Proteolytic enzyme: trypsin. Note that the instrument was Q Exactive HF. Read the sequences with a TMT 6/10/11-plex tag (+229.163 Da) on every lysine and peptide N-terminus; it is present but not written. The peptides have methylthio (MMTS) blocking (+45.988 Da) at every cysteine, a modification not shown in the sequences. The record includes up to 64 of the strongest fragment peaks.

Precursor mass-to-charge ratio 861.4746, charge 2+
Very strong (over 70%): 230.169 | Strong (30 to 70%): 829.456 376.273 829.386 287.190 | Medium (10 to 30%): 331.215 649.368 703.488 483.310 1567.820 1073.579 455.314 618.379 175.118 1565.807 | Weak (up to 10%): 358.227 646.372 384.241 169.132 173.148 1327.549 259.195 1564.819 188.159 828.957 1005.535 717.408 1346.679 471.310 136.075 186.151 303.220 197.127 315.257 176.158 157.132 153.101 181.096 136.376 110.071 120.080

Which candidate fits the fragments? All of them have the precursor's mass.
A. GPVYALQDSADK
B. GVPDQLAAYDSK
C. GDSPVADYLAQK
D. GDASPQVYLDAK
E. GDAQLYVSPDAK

Selected: A, GPVYALQDSADK. Matched ions (b and y): 10 for A, 4 for B, 3 for C, 3 for D and 3 for E.

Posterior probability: 0.99
Peak annotations: intact tag at 230.169, y1+ at 376.273, b1+ at 287.190, y4+ at 649.368, b3+ at 483.310, b8+ at 1073.579, a3+ at 455.314, a4+ at 618.379, b4+ at 646.372, b2+ at 384.241, a1+ at 259.195, y7+ at 1005.535, b5+ at 717.408, b11+ at 1346.679, imm. Y at 136.075